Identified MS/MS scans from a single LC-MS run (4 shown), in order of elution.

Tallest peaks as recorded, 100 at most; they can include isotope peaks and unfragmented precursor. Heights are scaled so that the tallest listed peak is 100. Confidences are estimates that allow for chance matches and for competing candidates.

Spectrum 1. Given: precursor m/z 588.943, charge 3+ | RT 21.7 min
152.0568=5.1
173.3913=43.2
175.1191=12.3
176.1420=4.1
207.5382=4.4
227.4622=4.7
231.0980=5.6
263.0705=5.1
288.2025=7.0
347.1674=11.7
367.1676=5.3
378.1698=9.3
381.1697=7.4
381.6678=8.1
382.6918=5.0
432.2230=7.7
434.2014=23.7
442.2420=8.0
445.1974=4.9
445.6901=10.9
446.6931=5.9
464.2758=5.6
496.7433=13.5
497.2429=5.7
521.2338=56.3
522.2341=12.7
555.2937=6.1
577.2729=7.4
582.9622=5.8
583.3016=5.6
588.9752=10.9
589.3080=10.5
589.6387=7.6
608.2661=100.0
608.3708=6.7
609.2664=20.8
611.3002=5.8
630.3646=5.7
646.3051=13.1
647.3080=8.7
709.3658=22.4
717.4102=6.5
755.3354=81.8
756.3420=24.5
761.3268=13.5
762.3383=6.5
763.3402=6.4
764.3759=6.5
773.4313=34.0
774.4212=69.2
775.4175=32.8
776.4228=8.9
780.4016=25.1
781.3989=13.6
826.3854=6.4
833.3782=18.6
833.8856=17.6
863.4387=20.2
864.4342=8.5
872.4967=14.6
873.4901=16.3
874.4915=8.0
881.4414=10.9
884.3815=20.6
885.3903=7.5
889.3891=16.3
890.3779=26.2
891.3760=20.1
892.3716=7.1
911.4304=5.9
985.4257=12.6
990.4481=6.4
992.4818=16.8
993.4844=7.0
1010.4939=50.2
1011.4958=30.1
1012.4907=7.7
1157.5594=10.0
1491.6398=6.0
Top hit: VSQTHGVATEFSSSGDR
Match probability: 99%
Alternative assignments: n/a
Assigned peaks: 175.1191 y1; 231.0980 internal TE; 347.1674 y3; 378.1698 y7²⁺; 432.2230 b9-H2O²⁺; 434.2014 y4; 496.7433 b10-H2O²⁺; 497.2429 b10-H2O²⁺ M+1; 521.2338 y5; 522.2341 y5 M+1; 608.2661 y6; 609.2664 y6 M+1; 709.3658 b7; 755.3354 y7; 756.3420 y7 M+1; 780.4016 b8; 781.3989 b8 M+1; 833.3782 y16²⁺; 833.8856 y16²⁺ M+1; 863.4387 b9-H2O; 864.4342 b9-H2O M+1; 881.4414 b9; 884.3815 y8; 885.3903 y8 M+1; 985.4257 y9; 992.4818 b10-H2O; 993.4844 b10-H2O M+1; 1010.4939 b10; 1011.4958 b10 M+1; 1012.4907 b10 M+2; 1157.5594 b11

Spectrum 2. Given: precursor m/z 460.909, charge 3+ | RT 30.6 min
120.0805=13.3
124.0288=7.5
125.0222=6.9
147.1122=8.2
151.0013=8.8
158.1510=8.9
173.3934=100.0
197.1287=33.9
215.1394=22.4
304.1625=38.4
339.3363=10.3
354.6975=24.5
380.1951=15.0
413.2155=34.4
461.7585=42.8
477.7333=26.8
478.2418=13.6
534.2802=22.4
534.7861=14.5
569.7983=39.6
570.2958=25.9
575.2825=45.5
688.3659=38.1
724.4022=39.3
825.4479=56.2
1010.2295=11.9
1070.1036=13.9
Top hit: ELALEHLGVDER
Match probability: 99%
Alternative assignments: n/a
Assigned peaks: 215.1394 a2; 304.1625 y2; 380.1951 internal LEH; 413.2155 y7²⁺; 477.7333 y8²⁺; 534.2802 y9²⁺; 534.7861 y9²⁺ M+1; 569.7983 y10²⁺; 570.2958 y10²⁺ M+1; 575.2825 y5; 688.3659 y6

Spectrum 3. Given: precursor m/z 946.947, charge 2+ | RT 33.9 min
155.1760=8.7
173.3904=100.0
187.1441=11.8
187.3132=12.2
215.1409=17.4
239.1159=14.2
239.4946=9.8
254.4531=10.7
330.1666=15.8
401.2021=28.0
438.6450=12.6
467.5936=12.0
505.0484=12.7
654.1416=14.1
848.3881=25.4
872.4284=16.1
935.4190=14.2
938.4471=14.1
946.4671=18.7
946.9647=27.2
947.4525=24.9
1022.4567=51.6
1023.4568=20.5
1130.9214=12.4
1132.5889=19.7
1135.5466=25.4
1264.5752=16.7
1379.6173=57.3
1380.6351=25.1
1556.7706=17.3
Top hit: TIDAIDEISSPLEHDHT
Match probability: 99%
Alternative assignments: n/a
Assigned peaks: 187.1441 a2; 215.1409 b2; 239.1159 y2-H2O; 330.1666 b3; 401.2021 b4; 848.3881 y7; 935.4190 y8; 938.4471 precursor-NH3²⁺; 1022.4567 y9; 1023.4568 y9 M+1; 1135.5466 y10; 1264.5752 y11; 1379.6173 y12

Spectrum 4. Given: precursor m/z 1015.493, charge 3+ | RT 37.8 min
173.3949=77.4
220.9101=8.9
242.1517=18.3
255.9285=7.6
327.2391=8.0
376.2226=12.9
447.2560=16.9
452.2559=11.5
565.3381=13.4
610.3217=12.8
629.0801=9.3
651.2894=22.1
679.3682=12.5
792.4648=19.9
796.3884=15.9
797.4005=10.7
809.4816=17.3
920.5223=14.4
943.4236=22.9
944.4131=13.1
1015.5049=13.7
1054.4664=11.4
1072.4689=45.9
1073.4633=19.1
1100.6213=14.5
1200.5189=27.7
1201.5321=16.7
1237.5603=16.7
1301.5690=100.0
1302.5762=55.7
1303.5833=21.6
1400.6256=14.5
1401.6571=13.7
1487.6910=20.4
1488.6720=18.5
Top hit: GLALNLNLQYANGNTSVTQEM[Oxidation]DAYASAAK
Match probability: 99%
Alternative assignments: n/a
Assigned peaks: 242.1517 b3; 376.2226 y4; 447.2560 y5; 452.2559 b5-NH3; 565.3381 b6-NH3; 610.3217 y6; 651.2894 y12²⁺; 679.3682 b7-NH3; 792.4648 b8-NH3; 796.3884 y8; 809.4816 b8; 920.5223 b9-NH3; 943.4236 y9; 1054.4664 y20²⁺; 1072.4689 y10; 1073.4633 y10 M+1; 1100.6213 b10; 1200.5189 y11; 1201.5321 y11 M+1; 1301.5690 y12; 1302.5762 y12 M+1; 1303.5833 y12 M+2; 1400.6256 y13; 1487.6910 y14

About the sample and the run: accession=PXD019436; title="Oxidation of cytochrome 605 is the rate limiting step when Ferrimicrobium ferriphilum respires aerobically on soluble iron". The biological source of the sample is Ferrimicrobium acidiphilum DSM 19497. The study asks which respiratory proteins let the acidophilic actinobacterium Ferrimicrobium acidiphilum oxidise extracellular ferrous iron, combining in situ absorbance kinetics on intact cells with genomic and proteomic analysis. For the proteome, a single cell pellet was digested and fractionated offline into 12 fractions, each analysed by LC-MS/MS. Proteolysis: trypsin. Instrument used: Orbitrap Fusion. Fragmentation used: HCD.